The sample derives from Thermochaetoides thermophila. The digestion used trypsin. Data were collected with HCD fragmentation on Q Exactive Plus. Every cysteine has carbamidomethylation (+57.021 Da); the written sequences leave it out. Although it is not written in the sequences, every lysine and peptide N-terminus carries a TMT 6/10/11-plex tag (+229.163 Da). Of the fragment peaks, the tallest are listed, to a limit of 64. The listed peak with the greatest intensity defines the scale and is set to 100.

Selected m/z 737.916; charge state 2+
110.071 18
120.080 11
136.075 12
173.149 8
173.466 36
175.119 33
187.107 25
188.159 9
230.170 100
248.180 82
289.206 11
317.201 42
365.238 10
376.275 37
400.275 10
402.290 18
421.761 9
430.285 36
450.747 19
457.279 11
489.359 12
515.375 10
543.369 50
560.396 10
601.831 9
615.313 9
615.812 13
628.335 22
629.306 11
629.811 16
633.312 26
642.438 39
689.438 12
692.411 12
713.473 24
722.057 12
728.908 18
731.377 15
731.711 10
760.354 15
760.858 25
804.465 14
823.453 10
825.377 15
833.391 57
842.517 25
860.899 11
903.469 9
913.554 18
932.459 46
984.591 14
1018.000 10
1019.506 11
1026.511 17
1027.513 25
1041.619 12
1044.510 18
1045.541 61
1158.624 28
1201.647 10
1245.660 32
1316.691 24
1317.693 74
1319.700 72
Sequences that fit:
1) SILVAEAAGCVR - high, 99%
Modified residues: only the fixed ones
Formula: C60[13C]4H112N17[15N]O19S
Bonds covered: 11 of 11
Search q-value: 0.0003
Measured neutral mass: 1473.817 Da
Peak annotations: 175.119 = y1, 230.170 = whole tag, 289.206 = a1, 317.201 = b1, 402.290 = a2, 430.285 = b2, 515.375 = a3, 543.369 = b3, 633.312 = y6, 642.438 = b4, 713.473 = b5, 728.908 = precursor-18^2+, 833.391 = y8, 842.517 = b6, 913.554 = b7, 932.459 = y9, 984.591 = b8, 1041.619 = b9, 1045.541 = y10, 1158.624 = y11, 1201.647 = b10